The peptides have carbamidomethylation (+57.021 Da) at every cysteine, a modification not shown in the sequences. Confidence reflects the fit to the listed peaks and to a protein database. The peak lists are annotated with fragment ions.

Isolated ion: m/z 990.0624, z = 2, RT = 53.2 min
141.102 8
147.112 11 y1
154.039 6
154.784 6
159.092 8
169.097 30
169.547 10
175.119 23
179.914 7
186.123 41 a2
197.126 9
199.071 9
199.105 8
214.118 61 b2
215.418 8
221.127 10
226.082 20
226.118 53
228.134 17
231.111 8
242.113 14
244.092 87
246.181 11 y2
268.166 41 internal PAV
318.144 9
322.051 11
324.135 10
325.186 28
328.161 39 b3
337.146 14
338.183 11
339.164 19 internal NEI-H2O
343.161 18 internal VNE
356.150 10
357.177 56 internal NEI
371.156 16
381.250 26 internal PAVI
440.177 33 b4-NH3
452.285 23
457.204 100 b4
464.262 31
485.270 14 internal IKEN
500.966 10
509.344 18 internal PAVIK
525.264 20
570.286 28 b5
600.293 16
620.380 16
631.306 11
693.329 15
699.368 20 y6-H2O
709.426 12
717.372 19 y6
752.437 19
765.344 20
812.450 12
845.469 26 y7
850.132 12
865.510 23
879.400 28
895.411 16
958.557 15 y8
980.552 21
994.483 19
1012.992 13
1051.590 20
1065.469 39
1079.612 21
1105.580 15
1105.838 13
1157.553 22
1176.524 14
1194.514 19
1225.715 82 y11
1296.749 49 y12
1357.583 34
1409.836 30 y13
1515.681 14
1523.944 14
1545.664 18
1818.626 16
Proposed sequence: NVNEIIAPAVIKENIDVK
Estimated probability: 0.99
Formula: C88H151N23O28
Theoretical neutral mass: 1978.1099 Da
Error: +0.2 ppm
Bonds covered: 11 of 17
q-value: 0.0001
Taxon: Madurella mycetomatis
Precursor neutral mass: 1978.110 Da

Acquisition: Sample from Madurella mycetomatis. Cleavage enzyme: trypsin. Fragmentation by HCD; spectra measured on Q Exactive.